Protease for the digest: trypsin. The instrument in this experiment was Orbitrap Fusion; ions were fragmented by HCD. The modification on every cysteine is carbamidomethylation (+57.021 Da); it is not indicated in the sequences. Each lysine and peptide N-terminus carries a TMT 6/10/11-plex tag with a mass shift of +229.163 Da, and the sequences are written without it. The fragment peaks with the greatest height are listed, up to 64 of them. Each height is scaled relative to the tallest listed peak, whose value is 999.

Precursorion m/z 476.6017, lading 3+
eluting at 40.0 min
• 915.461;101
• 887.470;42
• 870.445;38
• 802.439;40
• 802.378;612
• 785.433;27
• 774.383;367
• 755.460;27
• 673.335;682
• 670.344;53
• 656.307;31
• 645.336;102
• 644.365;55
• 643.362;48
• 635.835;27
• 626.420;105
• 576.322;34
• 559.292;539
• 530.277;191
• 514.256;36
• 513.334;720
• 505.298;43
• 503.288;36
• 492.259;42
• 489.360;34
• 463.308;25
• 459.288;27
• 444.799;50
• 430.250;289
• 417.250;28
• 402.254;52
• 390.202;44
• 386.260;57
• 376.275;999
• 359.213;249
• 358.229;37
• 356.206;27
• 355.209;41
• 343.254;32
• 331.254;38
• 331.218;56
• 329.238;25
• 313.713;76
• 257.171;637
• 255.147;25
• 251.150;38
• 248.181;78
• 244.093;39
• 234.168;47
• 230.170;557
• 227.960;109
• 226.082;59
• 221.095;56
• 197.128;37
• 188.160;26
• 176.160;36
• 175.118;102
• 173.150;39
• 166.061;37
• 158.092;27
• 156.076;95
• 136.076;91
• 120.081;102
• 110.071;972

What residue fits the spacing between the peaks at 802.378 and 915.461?
A residue mass of 113.084, that of leucine or isoleucine (L/I), matches the observed gap of 113.083.

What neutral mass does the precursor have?
M = (m/z − 1.00728) × 3 = 1426.783 Da.

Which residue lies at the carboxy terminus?
K = lysine.

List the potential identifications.
EAENELHK
Confidence in the match: 99%

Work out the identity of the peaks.
| m/z | ion |
|---|---|
| 376.275 | y1 |
| 110.071 | imm(H) |
| 513.334 | y2 |
| 673.335 | b4 |
| 257.171 | y2²⁺ |
| 802.378 | b5 |
| 230.170 | tag ion |
| 559.292 | b3 |
| 774.383 | a5 |
| 430.250 | b2 |
| 359.213 | b1 |
| 626.420 | y3 |
| 645.336 | a4 |
| 915.461 | b6 |
| 313.713 | y3²⁺ |
| 226.082 | int EN-H2O |
| 331.218 | a1 |
| 402.254 | a2 |
| 887.470 | a6 |
| 244.093 | int EN |
| 251.150 | int LH |
| 656.307 | b4-NH3 |
| 755.460 | y4 |